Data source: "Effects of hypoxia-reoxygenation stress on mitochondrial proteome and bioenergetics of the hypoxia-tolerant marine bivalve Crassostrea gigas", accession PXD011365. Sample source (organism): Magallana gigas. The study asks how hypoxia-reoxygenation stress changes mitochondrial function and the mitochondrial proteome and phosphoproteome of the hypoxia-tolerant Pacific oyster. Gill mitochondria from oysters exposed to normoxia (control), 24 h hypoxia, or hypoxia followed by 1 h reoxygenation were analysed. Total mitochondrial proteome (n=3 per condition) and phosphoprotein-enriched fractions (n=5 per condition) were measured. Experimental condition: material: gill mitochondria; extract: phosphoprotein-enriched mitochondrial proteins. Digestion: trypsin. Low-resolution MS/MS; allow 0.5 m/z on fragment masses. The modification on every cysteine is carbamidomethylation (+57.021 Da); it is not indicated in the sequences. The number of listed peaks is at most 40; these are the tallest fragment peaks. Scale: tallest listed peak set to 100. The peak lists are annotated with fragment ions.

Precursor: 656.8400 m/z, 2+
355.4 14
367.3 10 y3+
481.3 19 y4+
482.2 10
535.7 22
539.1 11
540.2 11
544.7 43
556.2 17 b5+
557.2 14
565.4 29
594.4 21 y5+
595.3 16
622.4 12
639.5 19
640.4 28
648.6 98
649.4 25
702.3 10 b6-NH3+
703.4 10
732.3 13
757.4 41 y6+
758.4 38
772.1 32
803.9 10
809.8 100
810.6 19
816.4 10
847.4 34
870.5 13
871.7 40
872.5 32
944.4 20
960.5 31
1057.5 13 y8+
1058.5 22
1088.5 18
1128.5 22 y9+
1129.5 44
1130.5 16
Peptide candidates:
#1 AIANWYLNYGK | near certain
Elemental formula: C63H89N15O16; Mass error: +3.3 ppm; Matched intensity: 15%; Measured neutral mass: 1311.665 Da